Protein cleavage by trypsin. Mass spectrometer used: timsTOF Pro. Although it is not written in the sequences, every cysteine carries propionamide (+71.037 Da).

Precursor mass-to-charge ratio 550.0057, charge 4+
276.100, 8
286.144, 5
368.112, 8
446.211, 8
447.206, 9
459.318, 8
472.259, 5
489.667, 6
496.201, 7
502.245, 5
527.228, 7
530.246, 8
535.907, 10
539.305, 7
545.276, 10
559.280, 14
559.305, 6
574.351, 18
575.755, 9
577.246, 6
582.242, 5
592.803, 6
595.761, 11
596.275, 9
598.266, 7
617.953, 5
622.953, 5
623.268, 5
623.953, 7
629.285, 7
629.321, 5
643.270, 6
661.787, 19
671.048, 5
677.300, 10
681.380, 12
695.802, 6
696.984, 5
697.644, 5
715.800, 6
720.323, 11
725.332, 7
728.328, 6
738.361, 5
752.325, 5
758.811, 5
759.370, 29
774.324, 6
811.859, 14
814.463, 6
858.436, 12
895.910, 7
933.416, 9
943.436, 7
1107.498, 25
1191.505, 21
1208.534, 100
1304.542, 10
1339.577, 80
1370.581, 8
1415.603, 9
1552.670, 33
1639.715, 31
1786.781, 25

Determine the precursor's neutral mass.
2195.994 Da, i.e. (m/z − 1.00728) × 4.

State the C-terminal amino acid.
Arginine (R).

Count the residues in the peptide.
18 residues in total.

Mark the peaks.
y9+ at 1208.53; y10+ at 1339.58; y12+ at 1552.67; y13+ at 1639.72; b7+ at 759.37; y14+ at 1786.78; y8+ at 1107.50; y9-NH3+ at 1191.51; y10-NH3++ at 661.79; y4+ at 574.35; y13-NH3++ at 811.86; b8+ at 858.44; y9-H2O++ at 595.76; internal PFSNV at 545.28; y14+++ at 596.28; y15-H2O++ at 933.42; internal NVMT at 446.21; internal TC at 276.10; y3+ at 459.32

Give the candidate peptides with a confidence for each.
AEIPFSNVMTCEDDDKRR (confidence 99%)